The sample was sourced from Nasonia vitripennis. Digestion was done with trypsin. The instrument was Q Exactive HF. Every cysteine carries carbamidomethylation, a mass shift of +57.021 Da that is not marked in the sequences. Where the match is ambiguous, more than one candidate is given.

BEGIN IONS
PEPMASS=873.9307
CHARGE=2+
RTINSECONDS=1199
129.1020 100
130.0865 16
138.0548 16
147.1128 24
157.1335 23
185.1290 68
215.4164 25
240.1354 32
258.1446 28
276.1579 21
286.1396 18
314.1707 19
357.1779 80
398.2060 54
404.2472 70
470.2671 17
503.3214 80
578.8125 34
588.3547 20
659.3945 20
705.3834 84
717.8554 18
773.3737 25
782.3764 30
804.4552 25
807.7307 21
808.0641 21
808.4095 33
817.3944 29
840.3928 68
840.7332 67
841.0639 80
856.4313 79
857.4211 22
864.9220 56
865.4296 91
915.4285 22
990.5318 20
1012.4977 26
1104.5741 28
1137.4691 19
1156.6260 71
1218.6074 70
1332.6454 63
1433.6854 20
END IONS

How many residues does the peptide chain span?
Peptide length = 16 residues.

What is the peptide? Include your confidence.
IAETNNNDAVSDVKEK - 99%

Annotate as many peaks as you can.
129.10 → y1-H2O
865.43 → precursor-NH3 2+
705.38 → y6
503.32 → y4
404.25 → y3
1218.61 → y11
185.13 → b2
1332.65 → y12
864.92 → precursor-H2O 2+
817.39 → y15 2+
258.14 → y2-H2O
1104.57 → y10
804.46 → y7
773.37 → y14-NH3 2+
147.11 → y1
157.13 → a2
276.16 → y2
990.53 → y9
1433.69 → y13
314.17 → b3
286.14 → DAV internal
130.09 → y1-NH3